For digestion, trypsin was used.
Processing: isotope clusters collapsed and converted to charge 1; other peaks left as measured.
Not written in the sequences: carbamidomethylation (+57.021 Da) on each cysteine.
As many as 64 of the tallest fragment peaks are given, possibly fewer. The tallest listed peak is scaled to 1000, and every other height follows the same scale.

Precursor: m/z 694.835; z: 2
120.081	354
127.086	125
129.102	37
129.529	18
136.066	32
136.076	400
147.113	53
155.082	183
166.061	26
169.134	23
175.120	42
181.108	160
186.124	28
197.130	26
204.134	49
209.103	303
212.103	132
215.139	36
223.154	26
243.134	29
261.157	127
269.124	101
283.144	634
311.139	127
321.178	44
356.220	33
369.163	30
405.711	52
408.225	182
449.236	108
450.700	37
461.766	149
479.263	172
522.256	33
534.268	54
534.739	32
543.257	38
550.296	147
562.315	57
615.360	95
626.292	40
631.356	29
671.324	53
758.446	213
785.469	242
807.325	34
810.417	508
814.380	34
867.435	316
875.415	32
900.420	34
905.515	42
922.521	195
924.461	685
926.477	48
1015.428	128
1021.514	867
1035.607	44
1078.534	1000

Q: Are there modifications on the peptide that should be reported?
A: No reportable modification.

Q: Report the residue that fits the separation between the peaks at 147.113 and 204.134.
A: Gap: 57.021 | Match: glycine (G) | Residue mass: 57.021

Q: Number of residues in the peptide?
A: 14 residues in total.

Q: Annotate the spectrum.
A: [(147.113, "y_1+ +K"), (204.134, "y_2+ +G"), (261.157, "y_3+ +G"), (408.225, "y_4+ +F"), (479.263, "y_5+ +A"), (550.296, "y_6+ +A"), (810.417, "y_8+ +PY"), (405.711, "y_8++"), (867.435, "y_9+ +G"), (924.461, "y_10+ +G"), (1021.514, "y_11+ +P"), (1078.534, "y_12+ +G"), (311.139, "b_2+ +FY"), (129.102, "y_1-H2O+"), (186.124, "y_2-H2O+"), (283.144, "a_2+"), (127.086, "internal GP-CO"), (155.082, "internal GP"), (212.103, "internal GPG"), (269.124, "internal GPGG"), (543.257, "internal PGGPYA"), (120.081, "imm F"), (136.076, "imm Y")]

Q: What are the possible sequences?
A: FYGPGGPYAAFGGK
Confidence: 0.99

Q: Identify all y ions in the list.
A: y1, y2, y3, y4, y5, y6, y8, y9, y10, y11 and y12.

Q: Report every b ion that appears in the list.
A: b2.